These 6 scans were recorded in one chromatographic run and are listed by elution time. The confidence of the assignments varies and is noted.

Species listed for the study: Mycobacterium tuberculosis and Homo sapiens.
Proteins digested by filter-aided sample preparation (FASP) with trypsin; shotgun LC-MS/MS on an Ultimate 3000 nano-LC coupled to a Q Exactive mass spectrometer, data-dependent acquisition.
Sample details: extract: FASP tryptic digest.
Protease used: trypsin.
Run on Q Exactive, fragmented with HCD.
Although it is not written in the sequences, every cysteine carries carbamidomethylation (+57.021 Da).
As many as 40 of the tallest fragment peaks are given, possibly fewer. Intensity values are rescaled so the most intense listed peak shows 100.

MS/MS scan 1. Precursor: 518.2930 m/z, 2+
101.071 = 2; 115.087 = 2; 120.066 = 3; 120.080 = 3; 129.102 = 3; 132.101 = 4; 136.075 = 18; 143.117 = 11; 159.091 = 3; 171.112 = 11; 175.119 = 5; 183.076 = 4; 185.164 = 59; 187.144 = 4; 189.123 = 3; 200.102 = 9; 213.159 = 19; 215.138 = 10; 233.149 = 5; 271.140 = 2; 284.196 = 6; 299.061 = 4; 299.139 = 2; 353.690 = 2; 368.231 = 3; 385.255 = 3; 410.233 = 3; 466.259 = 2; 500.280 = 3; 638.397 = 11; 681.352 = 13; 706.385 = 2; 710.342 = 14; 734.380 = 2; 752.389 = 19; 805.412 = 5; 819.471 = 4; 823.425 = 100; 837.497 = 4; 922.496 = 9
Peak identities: 129.102 y1-H2O | 143.117 AV-CO internal | 171.112 AV internal | 185.164 a2 | 213.159 b2 | 284.196 VLA internal | 710.342 y8 | 805.412 y9-H2O | 823.425 y9 | 922.496 y10
Peptide matches:
* IVLAGDAAVGK with a sodium ion in place of a proton (+21.982 Da) (unlocalised) (uncertain)

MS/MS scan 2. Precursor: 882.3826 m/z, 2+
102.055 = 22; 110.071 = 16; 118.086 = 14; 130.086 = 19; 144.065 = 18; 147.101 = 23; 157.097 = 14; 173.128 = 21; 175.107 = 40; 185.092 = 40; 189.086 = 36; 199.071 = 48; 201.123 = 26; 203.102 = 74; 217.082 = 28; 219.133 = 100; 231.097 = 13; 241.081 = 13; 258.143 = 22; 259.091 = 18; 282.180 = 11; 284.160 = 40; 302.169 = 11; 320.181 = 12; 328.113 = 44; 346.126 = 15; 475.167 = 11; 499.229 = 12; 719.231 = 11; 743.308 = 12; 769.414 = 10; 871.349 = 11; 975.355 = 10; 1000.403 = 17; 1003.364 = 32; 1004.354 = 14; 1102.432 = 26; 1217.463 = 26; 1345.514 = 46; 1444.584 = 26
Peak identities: 102.055 imm E | 110.071 imm H | 118.086 y1 | 175.107 TT-CO internal | 185.092 TT-H2O internal | 189.086 a2 | 199.071 b2-H2O | 201.123 y2-H2O | 203.102 TT internal | 217.082 b2 | 219.133 y2 | 231.097 TE internal | 241.081 EE-H2O internal | 259.091 EE internal | 302.169 y3-H2O | 320.181 y3 | 328.113 b3-H2O | 346.126 b3 | 475.167 b4 | 499.229 DFHV internal | 719.231 b6 | 1003.364 b8 | 1102.432 b9 | 1217.463 b10 | 1345.514 b11 | 1444.584 b12
Peptide matches:
* DTEEEDFHVDQVTTV (secure)
Precursor error: -1.5 ppm | Species: Homo sapiens | Termini: one end was not made by the enzyme

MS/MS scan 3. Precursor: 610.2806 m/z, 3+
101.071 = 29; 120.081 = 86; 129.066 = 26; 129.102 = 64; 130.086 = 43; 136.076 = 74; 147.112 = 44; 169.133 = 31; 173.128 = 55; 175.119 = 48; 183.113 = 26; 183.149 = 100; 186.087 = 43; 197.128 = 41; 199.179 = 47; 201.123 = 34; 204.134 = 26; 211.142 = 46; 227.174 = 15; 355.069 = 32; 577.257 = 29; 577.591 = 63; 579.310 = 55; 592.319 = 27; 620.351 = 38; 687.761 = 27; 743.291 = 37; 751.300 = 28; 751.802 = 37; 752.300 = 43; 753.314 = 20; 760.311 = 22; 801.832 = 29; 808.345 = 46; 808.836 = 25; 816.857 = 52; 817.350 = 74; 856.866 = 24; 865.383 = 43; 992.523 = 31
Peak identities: 101.071 imm Q | 120.081 imm F | 129.102 y1-H2O | 130.086 y1-NH3 | 147.112 y1 | 169.133 a2 | 197.128 b2 | 204.134 y2 | 577.257 y14 3+ | 751.802 y12-NH3 2+ | 752.300 y12-NH3 2+ isotope | 760.311 y12 2+ | 808.345 y13-NH3 2+ | 816.857 y13 2+ | 856.866 y14-NH3 2+ | 865.383 y14 2+
Peptide matches:
* VPLQQNFQDNQFQGK with a calcium ion in place of two protons (+37.947 Da); the site is not settled (uncertain)

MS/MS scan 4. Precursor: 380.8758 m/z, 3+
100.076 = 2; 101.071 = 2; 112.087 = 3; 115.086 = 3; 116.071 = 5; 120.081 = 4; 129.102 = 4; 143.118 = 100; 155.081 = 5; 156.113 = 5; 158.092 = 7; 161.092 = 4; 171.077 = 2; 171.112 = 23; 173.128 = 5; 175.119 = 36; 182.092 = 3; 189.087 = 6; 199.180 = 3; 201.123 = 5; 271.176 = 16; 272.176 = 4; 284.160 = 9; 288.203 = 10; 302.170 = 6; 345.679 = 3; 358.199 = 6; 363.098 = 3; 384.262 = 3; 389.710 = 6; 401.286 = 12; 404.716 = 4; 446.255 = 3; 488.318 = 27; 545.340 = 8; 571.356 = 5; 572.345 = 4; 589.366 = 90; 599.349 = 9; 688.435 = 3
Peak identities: 112.087 imm R-NH3 | 120.081 imm F | 143.118 a2 | 158.092 y1-NH3 | 171.112 b2 | 175.119 y1 | 271.176 y2-NH3 | 288.203 y2
Peptide matches:
* VAIYEEFLR at M+1 (outside chance)

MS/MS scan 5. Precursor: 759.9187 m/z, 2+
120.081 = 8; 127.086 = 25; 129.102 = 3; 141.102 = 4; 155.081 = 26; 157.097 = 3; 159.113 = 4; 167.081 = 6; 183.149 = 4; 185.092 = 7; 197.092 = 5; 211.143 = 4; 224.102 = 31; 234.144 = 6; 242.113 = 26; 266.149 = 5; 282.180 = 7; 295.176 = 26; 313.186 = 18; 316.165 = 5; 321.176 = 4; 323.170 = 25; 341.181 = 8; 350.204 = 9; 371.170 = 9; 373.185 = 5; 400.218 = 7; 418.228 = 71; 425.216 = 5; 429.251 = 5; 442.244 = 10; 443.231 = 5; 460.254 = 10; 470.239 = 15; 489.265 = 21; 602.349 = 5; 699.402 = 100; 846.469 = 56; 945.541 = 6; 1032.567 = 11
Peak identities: 120.081 imm F | 846.469 y6 | 945.541 y7 | 1032.567 y8
Peptide matches:
* FGPLASVKIM[+15.9949]WPR at M+1 (favoured)

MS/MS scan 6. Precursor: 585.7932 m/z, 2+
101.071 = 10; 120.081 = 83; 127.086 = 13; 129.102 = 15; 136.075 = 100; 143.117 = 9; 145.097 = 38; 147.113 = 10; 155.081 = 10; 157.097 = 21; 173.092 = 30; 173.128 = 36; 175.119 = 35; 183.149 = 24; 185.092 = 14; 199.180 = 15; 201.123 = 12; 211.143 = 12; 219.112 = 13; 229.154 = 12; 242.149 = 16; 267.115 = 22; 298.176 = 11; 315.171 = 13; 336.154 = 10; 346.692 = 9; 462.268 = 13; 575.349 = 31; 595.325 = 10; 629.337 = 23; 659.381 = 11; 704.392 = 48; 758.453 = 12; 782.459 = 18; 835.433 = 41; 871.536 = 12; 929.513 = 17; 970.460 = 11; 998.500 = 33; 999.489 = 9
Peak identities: 136.075 imm Y | 145.097 a2 | 155.081 b2-H2O | 173.092 b2 | 173.128 LS-CO internal | 175.119 y1 | 201.123 LS internal | 336.154 b3 | 462.268 y4 | 575.349 y5 | 704.392 y6 | 835.433 y7 | 998.500 y8
Peptide matches:
* TAYMELSSLR (secure)
Precursor error: -2.7 ppm | Termini: one end was not made by the enzyme